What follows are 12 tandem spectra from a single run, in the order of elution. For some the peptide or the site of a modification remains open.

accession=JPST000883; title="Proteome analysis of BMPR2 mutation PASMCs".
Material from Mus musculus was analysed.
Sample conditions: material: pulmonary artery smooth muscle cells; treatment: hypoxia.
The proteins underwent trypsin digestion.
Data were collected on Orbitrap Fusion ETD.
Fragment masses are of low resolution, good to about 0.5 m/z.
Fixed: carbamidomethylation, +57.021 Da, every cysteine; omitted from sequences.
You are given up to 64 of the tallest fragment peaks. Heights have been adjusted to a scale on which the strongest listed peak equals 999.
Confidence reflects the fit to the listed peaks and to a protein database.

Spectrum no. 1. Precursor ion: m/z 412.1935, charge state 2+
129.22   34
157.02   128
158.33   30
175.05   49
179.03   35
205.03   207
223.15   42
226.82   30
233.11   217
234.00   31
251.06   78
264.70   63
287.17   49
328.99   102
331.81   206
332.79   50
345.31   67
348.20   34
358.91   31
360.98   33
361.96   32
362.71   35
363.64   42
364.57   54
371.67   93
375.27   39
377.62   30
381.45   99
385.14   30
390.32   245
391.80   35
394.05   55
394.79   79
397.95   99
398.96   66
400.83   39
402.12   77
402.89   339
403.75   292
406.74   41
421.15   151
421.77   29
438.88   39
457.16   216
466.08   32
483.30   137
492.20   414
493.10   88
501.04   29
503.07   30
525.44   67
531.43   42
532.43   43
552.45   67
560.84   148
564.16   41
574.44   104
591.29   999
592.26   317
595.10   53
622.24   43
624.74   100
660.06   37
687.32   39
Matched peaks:
| m/z | ion |
|---|---|
| 421.15 | y4 |
| 492.20 | y5 |
| 591.29 | y6 |
| 233.11 | b2 |
| 385.14 | b4-H2O |
| 205.03 | a2 |
| 402.89 | precursor-H2O 2+ |
| 493.10 | y5 M+1 |
| 592.26 | y6 M+1 |
Hits:
1. TMVAGCGK 0.80
2. other 0.20

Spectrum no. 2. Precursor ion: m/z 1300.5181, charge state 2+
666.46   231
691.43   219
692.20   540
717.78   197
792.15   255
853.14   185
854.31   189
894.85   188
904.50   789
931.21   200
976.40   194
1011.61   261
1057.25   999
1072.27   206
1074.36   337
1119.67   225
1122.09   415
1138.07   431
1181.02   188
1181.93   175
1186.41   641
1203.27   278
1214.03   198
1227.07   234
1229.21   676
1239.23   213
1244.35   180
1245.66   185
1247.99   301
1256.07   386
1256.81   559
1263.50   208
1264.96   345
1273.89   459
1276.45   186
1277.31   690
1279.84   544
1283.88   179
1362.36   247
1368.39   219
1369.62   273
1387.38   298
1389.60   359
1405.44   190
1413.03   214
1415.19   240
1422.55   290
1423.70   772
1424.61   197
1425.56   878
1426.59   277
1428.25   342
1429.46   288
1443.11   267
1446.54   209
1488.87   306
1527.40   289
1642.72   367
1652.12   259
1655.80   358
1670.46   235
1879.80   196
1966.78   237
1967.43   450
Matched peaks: no ion series assigned
Hits: not identified

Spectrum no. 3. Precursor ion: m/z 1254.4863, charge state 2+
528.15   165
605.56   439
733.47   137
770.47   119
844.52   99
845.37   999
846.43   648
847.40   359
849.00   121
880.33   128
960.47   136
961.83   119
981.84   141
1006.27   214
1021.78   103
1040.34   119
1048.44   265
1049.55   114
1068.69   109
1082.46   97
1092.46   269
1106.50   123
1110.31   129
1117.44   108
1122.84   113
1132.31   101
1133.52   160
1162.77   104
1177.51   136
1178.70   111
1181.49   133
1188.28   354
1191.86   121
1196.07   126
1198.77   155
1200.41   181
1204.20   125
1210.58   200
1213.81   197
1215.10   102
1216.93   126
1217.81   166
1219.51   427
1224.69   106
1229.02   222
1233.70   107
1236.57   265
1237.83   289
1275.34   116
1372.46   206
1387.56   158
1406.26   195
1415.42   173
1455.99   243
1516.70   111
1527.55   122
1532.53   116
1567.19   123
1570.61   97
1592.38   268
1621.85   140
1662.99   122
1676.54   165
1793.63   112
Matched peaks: no ion series assigned
Hits: unknown

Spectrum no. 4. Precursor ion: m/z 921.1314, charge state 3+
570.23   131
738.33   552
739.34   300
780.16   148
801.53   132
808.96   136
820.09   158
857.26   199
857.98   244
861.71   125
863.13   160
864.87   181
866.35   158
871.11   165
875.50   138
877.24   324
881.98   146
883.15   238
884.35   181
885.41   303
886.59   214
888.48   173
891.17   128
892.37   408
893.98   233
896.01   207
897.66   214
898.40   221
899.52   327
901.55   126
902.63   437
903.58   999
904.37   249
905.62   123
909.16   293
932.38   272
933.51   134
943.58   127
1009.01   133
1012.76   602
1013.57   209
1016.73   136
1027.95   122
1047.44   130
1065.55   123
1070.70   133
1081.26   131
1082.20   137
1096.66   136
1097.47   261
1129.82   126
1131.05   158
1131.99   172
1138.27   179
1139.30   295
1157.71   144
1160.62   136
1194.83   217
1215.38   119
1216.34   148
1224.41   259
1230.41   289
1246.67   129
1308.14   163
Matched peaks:
| m/z | ion |
|---|---|
| 570.23 | y6 |
| 738.33 | y8 |
| 875.50 | y9 |
| 932.38 | y10 |
| 1047.44 | y11 |
| 1160.62 | y12 |
| 1016.73 | y19 2+ |
| 1081.26 | y20 2+ |
| 1138.27 | y21 2+ |
| 1194.83 | y22 2+ |
| 1230.41 | y23 2+ |
| 892.37 | y25 3+ |
| 801.53 | b14 2+ |
| 857.98 | b15 2+ |
| 1012.76 | b18 2+ |
| 1096.66 | b20 2+ |
| 1224.41 | b23 2+ |
| 1308.14 | b25 2+ |
| 739.34 | y8 M+1 |
| 933.51 | y10 M+1 |
Hits:
1. SSQALNEEESERKLLDGHPAPASPAK 0.99
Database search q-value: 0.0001

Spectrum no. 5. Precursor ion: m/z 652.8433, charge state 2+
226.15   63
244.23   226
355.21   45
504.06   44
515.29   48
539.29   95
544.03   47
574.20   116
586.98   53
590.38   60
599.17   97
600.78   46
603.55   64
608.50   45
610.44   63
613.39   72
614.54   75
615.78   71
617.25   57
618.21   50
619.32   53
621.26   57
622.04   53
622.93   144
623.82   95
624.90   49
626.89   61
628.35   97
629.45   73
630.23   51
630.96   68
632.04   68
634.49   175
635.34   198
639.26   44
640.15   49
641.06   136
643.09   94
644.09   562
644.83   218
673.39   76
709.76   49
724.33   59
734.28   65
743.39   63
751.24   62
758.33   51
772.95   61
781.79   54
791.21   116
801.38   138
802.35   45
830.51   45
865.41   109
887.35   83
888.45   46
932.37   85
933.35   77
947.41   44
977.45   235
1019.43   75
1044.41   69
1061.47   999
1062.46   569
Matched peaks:
| m/z | ion |
|---|---|
| 244.23 | y2 |
| 504.06 | y4 |
| 574.20 | b5 |
| 673.39 | b6 |
| 801.38 | b7 |
| 932.37 | b8 |
| 1061.47 | b9 |
| 226.15 | y2-H2O |
| 355.21 | y3-H2O |
| 1044.41 | b9-NH3 |
| 644.09 | precursor-H2O 2+ |
| 802.35 | b7 M+1 |
| 1062.46 | b9 M+1 |
Hits:
1. RGVFNVQMEPK 0.70
2. other 0.30

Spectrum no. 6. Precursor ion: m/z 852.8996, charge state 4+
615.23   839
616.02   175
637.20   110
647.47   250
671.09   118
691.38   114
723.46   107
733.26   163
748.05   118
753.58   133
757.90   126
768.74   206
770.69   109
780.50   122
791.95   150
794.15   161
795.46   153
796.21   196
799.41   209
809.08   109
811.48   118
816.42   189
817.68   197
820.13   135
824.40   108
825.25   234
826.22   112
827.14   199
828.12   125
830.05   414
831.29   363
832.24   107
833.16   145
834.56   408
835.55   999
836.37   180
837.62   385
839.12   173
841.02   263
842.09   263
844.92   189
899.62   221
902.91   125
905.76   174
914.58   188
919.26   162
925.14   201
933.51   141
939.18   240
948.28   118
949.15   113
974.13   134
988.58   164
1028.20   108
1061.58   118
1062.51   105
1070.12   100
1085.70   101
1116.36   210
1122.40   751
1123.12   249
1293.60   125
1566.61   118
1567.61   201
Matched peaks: no ion series assigned
Hits: no peptide assigned

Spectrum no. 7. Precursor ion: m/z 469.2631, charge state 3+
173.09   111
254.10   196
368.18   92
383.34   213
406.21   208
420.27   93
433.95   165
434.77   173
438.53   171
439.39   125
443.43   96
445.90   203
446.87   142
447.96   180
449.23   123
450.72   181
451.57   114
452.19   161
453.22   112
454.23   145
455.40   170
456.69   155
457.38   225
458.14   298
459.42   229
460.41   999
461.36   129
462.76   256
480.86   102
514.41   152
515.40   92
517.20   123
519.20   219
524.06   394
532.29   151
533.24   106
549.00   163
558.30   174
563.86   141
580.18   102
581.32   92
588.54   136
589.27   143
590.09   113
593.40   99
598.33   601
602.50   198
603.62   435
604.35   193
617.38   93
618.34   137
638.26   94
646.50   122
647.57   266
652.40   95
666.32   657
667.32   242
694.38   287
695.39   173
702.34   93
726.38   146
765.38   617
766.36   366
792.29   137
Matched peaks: no ion series assigned
Hits: no peptide assigned

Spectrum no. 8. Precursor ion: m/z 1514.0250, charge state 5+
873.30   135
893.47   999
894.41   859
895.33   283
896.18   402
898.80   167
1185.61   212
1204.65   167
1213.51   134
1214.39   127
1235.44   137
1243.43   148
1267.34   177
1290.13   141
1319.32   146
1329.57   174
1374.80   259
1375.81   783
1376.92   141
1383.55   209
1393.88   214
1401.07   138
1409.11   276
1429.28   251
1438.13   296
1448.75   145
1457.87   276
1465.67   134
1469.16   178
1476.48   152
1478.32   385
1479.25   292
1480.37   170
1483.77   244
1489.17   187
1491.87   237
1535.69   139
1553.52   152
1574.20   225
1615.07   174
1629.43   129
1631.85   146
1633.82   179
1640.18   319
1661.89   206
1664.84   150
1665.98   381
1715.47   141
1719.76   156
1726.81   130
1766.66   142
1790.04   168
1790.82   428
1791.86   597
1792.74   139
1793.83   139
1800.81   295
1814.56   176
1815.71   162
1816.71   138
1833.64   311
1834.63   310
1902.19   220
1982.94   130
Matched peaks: no ion series assigned
Hits: no peptide assigned

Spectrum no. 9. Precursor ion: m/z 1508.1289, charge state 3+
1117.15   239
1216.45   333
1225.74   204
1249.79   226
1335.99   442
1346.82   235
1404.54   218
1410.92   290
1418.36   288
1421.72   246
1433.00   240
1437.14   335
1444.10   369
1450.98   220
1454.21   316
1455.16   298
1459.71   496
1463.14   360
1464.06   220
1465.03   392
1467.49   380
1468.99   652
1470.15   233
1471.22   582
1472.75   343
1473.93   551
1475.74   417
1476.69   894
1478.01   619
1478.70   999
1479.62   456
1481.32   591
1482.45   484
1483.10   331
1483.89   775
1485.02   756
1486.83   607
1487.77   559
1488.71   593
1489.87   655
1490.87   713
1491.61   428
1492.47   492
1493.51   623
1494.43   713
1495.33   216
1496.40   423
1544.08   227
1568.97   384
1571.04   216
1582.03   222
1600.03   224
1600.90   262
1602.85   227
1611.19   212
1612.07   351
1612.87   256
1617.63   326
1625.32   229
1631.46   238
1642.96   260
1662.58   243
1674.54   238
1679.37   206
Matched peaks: no ion series assigned
Hits: no reliable match

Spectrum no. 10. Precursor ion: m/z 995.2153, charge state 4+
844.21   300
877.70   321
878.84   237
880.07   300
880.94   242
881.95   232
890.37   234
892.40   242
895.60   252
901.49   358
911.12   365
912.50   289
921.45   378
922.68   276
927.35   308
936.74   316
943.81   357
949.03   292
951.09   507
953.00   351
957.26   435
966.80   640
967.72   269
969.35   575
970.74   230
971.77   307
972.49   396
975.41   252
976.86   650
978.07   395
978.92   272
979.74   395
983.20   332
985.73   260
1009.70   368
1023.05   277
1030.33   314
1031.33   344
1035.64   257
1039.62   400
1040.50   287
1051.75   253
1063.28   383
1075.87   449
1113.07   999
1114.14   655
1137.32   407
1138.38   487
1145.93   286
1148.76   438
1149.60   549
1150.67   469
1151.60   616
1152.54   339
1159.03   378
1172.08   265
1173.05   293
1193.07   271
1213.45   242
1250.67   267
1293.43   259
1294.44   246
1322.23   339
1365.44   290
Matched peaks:
| m/z | ion |
|---|---|
| 975.41 | y16 2+ |
| 1039.62 | y17 2+ |
| 1113.07 | y18 2+ |
| 1148.76 | y19 2+ |
| 1213.45 | y20 2+ |
| 1293.43 | y21 2+ |
| 1365.44 | y23 2+ |
| 951.09 | b16 2+ |
Hits:
1. MEYFRPNIVVSGCEAFEEDTWDELLIGDVEMKR 0.90
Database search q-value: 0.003

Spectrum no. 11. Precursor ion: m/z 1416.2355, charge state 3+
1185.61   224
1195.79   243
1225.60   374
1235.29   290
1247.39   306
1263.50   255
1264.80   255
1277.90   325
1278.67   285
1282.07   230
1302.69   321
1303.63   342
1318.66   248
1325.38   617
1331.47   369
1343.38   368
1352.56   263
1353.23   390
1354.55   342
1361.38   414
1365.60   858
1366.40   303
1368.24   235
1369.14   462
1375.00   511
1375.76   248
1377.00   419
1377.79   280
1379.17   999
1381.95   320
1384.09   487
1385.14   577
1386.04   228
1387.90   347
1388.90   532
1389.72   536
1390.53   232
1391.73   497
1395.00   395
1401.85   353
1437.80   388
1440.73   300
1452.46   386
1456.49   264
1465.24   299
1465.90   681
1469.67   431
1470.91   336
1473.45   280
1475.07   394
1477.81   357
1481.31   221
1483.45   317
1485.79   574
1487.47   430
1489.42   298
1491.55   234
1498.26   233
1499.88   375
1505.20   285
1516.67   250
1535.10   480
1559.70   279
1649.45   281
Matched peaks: no ion series assigned
Hits: no peptide assigned

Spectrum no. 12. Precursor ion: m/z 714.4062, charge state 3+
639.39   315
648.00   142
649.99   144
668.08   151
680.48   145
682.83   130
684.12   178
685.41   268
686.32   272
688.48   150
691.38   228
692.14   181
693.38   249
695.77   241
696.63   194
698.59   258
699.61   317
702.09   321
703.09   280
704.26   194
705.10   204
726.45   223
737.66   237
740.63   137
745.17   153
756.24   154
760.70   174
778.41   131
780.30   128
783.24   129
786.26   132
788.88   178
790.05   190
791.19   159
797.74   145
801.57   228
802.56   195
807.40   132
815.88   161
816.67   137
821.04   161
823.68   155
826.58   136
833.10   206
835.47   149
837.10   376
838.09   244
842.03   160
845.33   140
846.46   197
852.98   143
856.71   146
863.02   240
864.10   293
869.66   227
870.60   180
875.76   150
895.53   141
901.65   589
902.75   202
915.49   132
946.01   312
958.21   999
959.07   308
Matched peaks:
| m/z | ion |
|---|---|
| 685.41 | y6 |
| 702.09 | y13 2+ |
| 737.66 | y14 2+ |
| 801.57 | y15 2+ |
| 837.10 | y16 2+ |
| 901.65 | y17 2+ |
| 958.21 | y18 2+ |
| 639.39 | y18 3+ |
Hits:
1. LLLEAQAATGFLLDPVKGER 0.35
2. other 0.65